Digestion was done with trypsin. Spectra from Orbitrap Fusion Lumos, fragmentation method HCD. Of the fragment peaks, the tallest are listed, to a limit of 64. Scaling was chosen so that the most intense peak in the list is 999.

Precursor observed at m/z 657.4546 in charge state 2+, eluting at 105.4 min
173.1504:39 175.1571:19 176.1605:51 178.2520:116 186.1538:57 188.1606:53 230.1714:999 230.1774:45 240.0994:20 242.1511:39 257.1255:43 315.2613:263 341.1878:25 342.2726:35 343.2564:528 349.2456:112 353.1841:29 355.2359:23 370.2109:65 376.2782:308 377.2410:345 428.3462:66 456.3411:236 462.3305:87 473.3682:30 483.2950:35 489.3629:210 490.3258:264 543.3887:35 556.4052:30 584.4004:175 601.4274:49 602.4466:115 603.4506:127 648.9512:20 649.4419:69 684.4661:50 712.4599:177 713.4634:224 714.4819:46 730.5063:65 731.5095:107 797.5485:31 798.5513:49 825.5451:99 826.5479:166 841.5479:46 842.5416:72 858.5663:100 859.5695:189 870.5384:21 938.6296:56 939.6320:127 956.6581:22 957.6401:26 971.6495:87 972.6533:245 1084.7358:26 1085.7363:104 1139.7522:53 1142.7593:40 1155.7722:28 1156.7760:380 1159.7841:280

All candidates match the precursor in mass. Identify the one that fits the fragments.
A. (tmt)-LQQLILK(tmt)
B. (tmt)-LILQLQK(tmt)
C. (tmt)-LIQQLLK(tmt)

C. Matched ions (b and y): 8 for A, 6 for B and 12 for C.

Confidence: secure
Peak assignments: [(230.1714, "tag ion"), (315.2613, "a1"), (343.2564, "b1"), (355.2359, "int QLL"), (370.2109, "int IQQ"), (376.2782, "y1"), (428.3462, "a2"), (456.3411, "b2"), (483.2950, "int IQQL"), (489.3629, "y2"), (556.4052, "a3"), (584.4004, "b3"), (602.4466, "y3"), (684.4661, "a4"), (712.4599, "b4"), (730.5063, "y4"), (797.5485, "a5"), (825.5451, "b5"), (858.5663, "y5"), (938.6296, "b6"), (971.6495, "y6")]